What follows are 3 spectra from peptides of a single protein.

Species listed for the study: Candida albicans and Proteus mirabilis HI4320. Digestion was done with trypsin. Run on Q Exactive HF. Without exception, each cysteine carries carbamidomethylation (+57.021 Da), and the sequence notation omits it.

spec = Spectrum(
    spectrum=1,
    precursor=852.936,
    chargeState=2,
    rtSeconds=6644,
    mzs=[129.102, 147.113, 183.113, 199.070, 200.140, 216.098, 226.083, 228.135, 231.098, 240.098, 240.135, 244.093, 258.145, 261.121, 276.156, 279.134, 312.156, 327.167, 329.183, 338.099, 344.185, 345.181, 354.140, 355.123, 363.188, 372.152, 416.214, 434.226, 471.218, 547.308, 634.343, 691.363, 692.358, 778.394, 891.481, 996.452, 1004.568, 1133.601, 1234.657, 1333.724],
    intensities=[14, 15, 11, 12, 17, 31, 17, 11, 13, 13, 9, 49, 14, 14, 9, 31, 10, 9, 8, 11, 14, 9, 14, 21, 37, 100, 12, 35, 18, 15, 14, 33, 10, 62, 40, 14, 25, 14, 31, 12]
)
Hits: {"NEQVTELLSGSLASEK": "near certain"}
Peak annotations: y1 at 147.113, y2 at 276.156, y3 at 363.188, y4 at 434.226, y5 at 547.308, y6 at 634.343, y7 at 691.363, y8 at 778.394, y9 at 891.481, y10 at 1004.568, y11 at 1133.601, y12 at 1234.657, y13 at 1333.724, b2 at 244.093, b3 at 372.152, b4 at 471.218, y1-H2O at 129.102, y2-H2O at 258.145, y3-H2O at 345.181, y4-H2O at 416.214, b2-H2O at 226.083, b3-H2O at 354.140, b3-NH3 at 355.123, a2 at 216.098, internal QV-CO at 200.140, internal QV at 228.135, internal TE at 231.098, internal QVT at 329.183, internal TEL at 344.185

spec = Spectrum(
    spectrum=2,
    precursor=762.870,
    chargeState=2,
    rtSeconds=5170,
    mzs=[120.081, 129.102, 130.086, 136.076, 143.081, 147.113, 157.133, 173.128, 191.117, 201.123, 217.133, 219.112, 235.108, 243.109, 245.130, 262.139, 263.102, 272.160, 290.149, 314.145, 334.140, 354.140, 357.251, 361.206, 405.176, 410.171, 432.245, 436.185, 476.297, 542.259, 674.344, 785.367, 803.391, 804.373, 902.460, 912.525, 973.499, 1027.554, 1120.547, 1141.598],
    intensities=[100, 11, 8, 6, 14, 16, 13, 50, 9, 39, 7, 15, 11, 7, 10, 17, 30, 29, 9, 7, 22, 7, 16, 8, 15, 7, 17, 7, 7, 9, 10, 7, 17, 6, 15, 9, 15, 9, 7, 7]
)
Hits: {"AAFDFAVENQAVDK": "near certain"}
Peak annotations: y1 at 147.113, y2 at 262.139, y3 at 361.206, y4 at 432.245, y6 at 674.344, y7 at 803.391, y8 at 902.460, y9 at 973.499, y10 at 1120.547, b2 at 143.081, b3 at 290.149, b4 at 405.176, y1-H2O at 129.102, y1-NH3 at 130.086, y7-H2O at 785.367, internal AF-CO at 191.117, internal AF at 219.112, internal FD-CO at 235.108, internal NQ at 243.109, internal FD at 263.102, internal NQA at 314.145, internal AFD at 334.140, internal FDF at 410.171, imm F at 120.081

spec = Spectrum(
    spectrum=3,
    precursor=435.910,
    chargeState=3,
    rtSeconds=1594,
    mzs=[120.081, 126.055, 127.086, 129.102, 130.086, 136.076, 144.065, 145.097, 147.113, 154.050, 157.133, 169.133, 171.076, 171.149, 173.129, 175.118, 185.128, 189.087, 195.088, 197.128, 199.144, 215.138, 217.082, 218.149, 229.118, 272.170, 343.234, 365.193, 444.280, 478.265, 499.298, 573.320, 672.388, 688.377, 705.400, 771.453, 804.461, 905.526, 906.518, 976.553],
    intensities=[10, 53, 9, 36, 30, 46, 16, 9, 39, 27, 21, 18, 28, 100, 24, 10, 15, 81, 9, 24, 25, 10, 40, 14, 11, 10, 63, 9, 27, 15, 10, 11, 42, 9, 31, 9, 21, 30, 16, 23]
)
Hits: {"SEIATVARPYAK": "near certain"}
Peak annotations: y1 at 147.113, y2 at 218.149, y4 at 478.265, y6 at 705.400, y7 at 804.461, y8 at 905.526, y9 at 976.553, b2 at 217.082, y1-H2O at 129.102, y1-NH3 at 130.086, y6-NH3 at 688.377, a2 at 189.087, imm Y at 136.076
Another precursor seems to contribute: VVVETPVK (2+), giving b2 at 199.144, y3 at 343.234, y4 at 444.280, y5 at 573.320, y6 at 672.388

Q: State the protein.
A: ATP synthase subunit delta (atpH, B4F0E4, Proteus mirabilis).

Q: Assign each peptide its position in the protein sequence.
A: SEIATVARPYAK (2-13), AAFDFAVENQAVDK (14-27), NEQVTELLSGSLASEK (41-56).

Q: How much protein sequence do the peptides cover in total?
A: Coverage 24% (42/177 residues).